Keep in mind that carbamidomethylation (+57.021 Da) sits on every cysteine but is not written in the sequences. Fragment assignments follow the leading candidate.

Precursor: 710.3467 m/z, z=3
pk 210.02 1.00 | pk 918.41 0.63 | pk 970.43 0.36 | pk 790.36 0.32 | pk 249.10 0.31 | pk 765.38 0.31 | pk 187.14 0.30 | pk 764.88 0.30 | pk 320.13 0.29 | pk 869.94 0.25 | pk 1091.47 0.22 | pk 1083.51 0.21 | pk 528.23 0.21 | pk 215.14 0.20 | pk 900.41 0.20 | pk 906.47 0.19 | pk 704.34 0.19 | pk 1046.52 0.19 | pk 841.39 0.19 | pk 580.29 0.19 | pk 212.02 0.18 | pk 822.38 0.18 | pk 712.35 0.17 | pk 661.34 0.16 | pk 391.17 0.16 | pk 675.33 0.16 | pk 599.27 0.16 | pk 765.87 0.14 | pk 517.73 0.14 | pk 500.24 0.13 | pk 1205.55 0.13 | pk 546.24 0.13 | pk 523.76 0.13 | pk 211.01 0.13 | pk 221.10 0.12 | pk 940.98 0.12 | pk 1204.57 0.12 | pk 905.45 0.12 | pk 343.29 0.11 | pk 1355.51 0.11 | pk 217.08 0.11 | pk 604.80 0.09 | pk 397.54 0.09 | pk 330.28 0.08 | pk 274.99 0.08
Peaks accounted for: 675.33 is y5, 790.36 is y6 +D, 918.41 is y7 +Q, 1046.52 is y8 +K, 523.76 is y8++, 580.29 is y9++ +L, 765.87 is y12++ +LEE, 869.94 is y14++ +HA, 905.45 is y15++ +A, 940.98 is y16++ +A, 249.10 is b2 +[Gln->pyro-Glu]-QH, 320.13 is b3 +A, 391.17 is b4 +A, 528.23 is b5 +H, 599.27 is b6 +A, 712.35 is b7 +L, 841.39 is b8 +E, 970.43 is b9 +E, 1083.51 is b10 +L, 900.41 is y7-H2O, 661.34 is b12-H2O++, 221.10 is a2, 500.24 is a5, 704.34 is p-H2O+++
Peptide: [Gln->pyro-Glu]-QHAAHALEELKQDEELER (confidence 99%)
Modified residues: cyclisation to pyroglutamate on the N-terminus | Calculated mass: 2128.0185 Da | Mass error: -0.1 ppm | Bonds covered: 12 of 17 | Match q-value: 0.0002 | Neutral mass: 2128.018 Da | Residues the ladder does not order: Q1-H2, E14-R18

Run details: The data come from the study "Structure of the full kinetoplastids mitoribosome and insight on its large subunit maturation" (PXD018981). The study covers Leishmania tarentolae and Trypanosoma cruzi cruzi. Proteolytic enzyme: trypsin. The spectra were recorded on Q Exactive.